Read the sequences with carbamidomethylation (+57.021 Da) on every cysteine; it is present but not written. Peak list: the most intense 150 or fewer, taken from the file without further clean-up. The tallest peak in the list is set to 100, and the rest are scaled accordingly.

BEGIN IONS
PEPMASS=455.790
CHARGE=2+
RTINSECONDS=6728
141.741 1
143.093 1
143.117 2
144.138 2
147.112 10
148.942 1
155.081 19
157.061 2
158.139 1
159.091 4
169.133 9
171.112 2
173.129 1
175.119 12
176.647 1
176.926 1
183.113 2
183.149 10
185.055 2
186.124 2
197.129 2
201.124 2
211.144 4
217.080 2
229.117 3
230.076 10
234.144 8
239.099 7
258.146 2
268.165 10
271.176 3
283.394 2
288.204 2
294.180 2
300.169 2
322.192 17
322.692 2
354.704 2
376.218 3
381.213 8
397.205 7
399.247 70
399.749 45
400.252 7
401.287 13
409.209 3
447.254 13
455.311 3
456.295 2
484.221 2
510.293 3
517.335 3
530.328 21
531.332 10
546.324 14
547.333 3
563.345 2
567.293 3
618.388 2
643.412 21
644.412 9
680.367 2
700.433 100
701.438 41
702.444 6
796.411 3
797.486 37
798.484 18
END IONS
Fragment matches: 700.433 y6, 399.247 y7 2+, 399.749 y7 2+ isotope, 701.438 y6 isotope, 797.486 y7, 530.328 y4, 643.412 y5, 155.081 int. PG, 798.484 y7 isotope, 401.287 y3, 175.119 y1, 268.165 b3, 183.149 a2, 531.332 y4 isotope, 644.412 y5 isotope, 397.205 int. PGLE, 400.252 y7 2+ 2nd isotope, 702.444 y6 2nd isotope, 211.144 b2, 510.293 b5, 271.176 y2-NH3, 288.204 y2, 143.117 int. GL-CO, 171.112 int. GL
Peptide: LPGLEILR
Conf.: secure
Runners-up: n/a
Mods: none
Explained intensity: 74%
Bonds covered: 7 of 7
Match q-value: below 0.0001
Protein's organism: Bdellovibrio bacteriovorus
Observed mass: 909.565 Da

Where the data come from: Sample details: organism: Bdellovibrio bacteriovorus; material: cells; extract: whole cell extract; method: Q Exactive, HCD, 120 min gradient. Enzyme used for proteolysis: trypsin. Fragmentation was carried out by HCD.